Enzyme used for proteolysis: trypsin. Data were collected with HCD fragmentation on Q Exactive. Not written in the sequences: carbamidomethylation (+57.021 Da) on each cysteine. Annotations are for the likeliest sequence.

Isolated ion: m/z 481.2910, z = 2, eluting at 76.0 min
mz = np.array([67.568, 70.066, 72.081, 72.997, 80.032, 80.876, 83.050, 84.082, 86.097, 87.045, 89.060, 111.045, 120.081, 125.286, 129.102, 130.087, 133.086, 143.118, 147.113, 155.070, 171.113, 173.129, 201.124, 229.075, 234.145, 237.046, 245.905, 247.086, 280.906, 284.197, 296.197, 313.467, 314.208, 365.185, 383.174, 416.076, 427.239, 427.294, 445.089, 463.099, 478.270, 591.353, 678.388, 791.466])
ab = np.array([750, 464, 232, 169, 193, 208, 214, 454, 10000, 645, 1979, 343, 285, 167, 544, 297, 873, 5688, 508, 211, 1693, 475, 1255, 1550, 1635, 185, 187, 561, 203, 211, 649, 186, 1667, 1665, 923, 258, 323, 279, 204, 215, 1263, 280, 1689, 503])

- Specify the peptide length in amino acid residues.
  The peptide is 9 residues long.

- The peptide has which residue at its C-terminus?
  Residue: lysine (K).

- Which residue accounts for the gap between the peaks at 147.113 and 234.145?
  The separation is 87.032, consistent with serine (S) at residue mass 87.032.

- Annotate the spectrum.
    84.082 imm. K-NH3
  86.097 imm. L/I
  129.102 y1-H2O
  130.087 y1-NH3
  143.118 a2
  147.113 y1
  171.113 b2
  173.129 internal LS-CO
  201.124 internal LS
  234.145 y2
  284.197 b3
  296.197 internal LLS-H2O
  314.208 internal LLS
  365.185 y3
  427.294 internal LLSI
  478.270 y4
  591.353 y5
  678.388 y6
  791.466 y7

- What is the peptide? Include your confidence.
  GLLSILMSK, probability 99%

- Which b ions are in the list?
  b2 and b3.

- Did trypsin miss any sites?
  No.

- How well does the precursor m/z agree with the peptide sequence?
  The theoretical value, m/z 481.2912, yields a relative error of -0.4 ppm.